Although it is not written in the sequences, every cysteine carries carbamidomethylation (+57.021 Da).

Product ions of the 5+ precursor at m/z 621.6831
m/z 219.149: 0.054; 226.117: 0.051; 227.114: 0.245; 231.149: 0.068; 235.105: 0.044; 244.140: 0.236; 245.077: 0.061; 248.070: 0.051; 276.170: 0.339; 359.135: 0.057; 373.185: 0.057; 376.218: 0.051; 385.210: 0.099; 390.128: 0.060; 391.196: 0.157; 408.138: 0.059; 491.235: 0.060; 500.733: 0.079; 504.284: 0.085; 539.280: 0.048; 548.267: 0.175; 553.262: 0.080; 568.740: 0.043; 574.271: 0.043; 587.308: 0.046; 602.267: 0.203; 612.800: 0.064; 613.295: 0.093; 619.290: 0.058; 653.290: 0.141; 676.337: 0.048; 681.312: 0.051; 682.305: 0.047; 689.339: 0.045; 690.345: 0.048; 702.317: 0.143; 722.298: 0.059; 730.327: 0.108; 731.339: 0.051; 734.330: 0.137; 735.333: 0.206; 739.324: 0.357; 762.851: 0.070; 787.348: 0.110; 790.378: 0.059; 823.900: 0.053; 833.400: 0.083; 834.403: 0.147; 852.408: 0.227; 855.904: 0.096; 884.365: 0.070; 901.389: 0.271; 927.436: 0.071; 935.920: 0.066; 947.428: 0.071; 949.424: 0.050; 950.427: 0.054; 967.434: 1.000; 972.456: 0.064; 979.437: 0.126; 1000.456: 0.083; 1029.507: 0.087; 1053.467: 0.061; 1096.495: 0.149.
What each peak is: no ion series assigned
Putative peptide: unidentified

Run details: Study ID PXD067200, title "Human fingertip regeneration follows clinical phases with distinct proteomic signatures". Sample species: Homo sapiens. Experimental condition: material: wound fluid; clinical group: fingertip amputation wound; treatment: silicone finger cap. Protease: trypsin. Instrument for these spectra: Q Exactive HF.